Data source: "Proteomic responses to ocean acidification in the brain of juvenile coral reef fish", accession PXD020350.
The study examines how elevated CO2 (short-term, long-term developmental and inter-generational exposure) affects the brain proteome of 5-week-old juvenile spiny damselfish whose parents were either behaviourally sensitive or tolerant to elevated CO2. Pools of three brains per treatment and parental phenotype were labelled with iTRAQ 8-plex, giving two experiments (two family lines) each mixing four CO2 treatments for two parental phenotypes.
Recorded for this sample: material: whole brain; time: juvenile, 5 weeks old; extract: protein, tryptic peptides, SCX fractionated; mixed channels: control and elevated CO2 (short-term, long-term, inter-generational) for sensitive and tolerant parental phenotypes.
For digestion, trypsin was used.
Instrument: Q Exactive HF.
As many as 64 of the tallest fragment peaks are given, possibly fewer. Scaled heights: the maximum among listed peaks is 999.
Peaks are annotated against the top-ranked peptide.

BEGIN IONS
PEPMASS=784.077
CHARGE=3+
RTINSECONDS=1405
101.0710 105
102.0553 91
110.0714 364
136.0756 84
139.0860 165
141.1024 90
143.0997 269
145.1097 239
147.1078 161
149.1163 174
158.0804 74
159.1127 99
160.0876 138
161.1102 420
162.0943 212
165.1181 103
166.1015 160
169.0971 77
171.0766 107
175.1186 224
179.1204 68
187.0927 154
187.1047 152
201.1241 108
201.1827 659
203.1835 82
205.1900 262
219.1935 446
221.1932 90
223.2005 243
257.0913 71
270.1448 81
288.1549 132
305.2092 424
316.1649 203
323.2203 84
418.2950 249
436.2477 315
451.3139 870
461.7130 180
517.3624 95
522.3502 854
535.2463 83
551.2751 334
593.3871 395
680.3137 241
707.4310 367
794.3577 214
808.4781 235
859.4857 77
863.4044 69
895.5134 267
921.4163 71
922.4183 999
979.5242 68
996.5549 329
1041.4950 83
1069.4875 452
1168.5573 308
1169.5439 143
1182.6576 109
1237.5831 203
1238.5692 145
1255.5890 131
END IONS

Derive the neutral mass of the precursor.
2349.209 Da = 3 × (m/z − 1.00728).

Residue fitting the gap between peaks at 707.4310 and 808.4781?
Delta = 101.0471; match: threonine (T) (residue mass 101.0477).

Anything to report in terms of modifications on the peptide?
Reportable modification: yes; an iTRAQ 8-plex tag on the N-terminus and an iTRAQ 8-plex tag on K16.

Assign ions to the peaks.
922.4183 [b5]; 451.3139 [y1]; 522.3502 [y2]; 1069.4875 [b6]; 305.2092 [cleaved tag]; 593.3871 [y3]; 707.4310 [y4]; 551.2751 [b2]; 996.5549 [y7]; 436.2477 [b1]; 1168.5573 [b7]; 895.5134 [y6]; 680.3137 [b3]; 808.4781 [y5]; 794.3577 [b4]; 1237.5831 [b8-H2O]; 187.1047 [int(VS)]; 1238.5692 [b8-NH3]; 288.1549 [int(SVT)]; 1255.5890 [b8]; 1182.6576 [y9]; 201.1241 [int(VT)]; 101.0710 [imm. Q]; 159.1127 [int(VS-CO)]; 102.0553 [imm. E]; 1041.4950 [a6]; 270.1448 [int(SVT-H2O)]; 169.0971 [int(VS-H2O)]; 979.5242 [y7-NH3]

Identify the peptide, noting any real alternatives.
[+304.2054]-MDENQFVSVTSTNAAK[+304.2054] (firm)

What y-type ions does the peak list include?
y1, y2, y3, y4, y5, y6, y7 and y9.

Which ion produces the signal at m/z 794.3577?
The identity of the m/z 794.3577 peak is b4: the first 4 residues (MDEN), charge 1+.

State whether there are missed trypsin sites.
It has none.